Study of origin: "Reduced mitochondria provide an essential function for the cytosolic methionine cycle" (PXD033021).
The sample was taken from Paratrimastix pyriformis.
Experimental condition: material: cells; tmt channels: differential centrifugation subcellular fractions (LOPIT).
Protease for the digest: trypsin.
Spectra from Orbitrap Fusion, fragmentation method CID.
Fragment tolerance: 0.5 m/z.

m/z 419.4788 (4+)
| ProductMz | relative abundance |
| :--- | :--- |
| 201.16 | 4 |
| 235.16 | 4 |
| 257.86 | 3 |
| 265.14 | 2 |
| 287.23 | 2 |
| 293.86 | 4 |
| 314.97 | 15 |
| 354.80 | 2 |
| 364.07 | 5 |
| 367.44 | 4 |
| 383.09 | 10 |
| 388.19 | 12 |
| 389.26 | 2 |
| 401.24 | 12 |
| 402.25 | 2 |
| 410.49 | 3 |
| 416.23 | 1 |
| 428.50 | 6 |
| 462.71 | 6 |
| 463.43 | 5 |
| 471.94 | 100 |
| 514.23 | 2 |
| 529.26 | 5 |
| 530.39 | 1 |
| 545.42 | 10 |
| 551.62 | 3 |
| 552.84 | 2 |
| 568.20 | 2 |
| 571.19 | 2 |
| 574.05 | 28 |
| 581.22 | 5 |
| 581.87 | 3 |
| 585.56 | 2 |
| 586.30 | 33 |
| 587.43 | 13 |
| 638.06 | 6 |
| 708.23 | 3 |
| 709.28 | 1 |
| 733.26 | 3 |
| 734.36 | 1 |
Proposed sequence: (tmt)-GELGFPHHGLPER (prob. 0.99)
Monoisotopic mass: 1673.8841 Da | Explained intensity: 82% | Bond coverage: 7 of 12 | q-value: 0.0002 | Taxon: Paratrimastix pyriformis | Precursor neutral mass: 1673.886 Da | Order not shown by the fragments: E2-L3, P6-H7, H8-G9, P11-R13
What each peak is:
471.94,y8++
586.30,b4
574.05,y10++
314.97,y8+++
587.43,b4 isotope
401.24,y3
388.19,a2 or b9+++
545.42,y9++
383.09,y10+++ or y3-H2O
638.06,b10++
529.26,b3
581.22,b9++
201.16,y3++
733.26,b5
708.23,y6
287.23,b1
402.25,y3 isotope
514.23,y4
734.36,b5 isotope
530.39,b3 isotope
709.28,y6 isotope